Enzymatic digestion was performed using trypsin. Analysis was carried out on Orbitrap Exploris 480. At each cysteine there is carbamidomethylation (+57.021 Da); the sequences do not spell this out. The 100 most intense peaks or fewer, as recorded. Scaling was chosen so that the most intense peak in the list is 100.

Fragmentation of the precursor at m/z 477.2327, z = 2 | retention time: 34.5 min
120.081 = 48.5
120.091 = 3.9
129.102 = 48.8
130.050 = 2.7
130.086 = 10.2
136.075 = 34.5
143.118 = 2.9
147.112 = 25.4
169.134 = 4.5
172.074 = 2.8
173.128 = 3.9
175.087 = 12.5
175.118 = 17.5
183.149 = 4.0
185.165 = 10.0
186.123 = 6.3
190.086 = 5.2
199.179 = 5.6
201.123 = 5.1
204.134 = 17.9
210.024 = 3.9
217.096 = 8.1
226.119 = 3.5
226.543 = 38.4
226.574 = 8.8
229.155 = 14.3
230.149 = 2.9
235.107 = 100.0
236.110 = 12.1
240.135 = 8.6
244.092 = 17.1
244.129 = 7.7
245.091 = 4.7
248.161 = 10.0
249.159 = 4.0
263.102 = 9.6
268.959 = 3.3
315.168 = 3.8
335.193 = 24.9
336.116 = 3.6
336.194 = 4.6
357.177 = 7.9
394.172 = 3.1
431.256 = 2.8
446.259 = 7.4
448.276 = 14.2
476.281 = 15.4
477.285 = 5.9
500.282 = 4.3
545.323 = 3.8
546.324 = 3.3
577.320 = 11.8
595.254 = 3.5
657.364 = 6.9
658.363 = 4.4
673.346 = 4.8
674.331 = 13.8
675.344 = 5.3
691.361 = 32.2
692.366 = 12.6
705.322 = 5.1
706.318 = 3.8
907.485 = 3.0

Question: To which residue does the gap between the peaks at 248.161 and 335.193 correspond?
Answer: The match is serine (S): gap 87.032, residue mass 87.032.

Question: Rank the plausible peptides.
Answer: DFNEISTK
Match confidence: confident, 99%

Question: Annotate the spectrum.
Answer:
mz,ion
147.112,y1
248.161,y2
335.193,y3
448.276,y4
577.320,y5
691.361,y6
263.102,b2
129.102,y1-H2O
130.086,y1-NH3
230.149,y2-H2O
673.346,y6-H2O
674.331,y6-NH3
245.091,b2-H2O
235.107,a2
173.128,internal IS-CO
201.123,internal IS
244.092,internal NE
357.177,internal NEI
120.081,imm F
236.110,a2 M+1
336.194,y3 M+1
692.366,y6 M+1

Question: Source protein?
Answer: ABC transporter substrate-binding protein (CBS1_04840, A0ABX5QRL8), residues 476 to 483.